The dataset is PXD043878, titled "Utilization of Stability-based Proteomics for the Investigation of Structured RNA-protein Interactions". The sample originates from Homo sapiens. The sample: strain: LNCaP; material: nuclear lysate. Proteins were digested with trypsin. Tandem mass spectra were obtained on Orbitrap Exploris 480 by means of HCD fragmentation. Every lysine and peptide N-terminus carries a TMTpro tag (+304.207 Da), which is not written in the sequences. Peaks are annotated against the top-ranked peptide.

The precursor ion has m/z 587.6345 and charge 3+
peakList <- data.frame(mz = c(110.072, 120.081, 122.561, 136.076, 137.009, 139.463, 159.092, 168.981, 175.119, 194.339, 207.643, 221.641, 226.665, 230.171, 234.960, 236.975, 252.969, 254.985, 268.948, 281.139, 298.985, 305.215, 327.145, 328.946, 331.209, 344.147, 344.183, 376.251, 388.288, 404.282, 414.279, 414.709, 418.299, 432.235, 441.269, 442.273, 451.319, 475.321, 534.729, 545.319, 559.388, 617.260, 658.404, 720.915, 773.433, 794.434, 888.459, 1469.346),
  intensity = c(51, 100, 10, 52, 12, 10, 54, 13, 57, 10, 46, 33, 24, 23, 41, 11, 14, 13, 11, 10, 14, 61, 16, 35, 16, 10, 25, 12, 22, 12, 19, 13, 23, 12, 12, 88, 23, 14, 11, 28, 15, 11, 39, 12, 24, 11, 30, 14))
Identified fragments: 175.119 y1; 432.235 y3; 545.319 y4; 658.404 y5; 773.433 y6; 888.459 y7; 442.273 b1; 221.641 b1++; 344.183 b3++; 414.279 a1; 344.147 internal-DDL; 110.072 Imm-H; 159.092 Imm-W; 305.215 intact tag
Best hit: HMNWDDLLAWR [secure]
Modifications: only the fixed ones | Error: +1.6 ppm | Share of listed intensity explained: 44% | Bond coverage: 8 of 10 | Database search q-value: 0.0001 | Source protein: Ribosomal protein S6 kinase beta-2 (RPS6KB2, Q9UBS0) | Protein positions: 330-340 | Residues the ladder does not order: M2-N3, A9-W10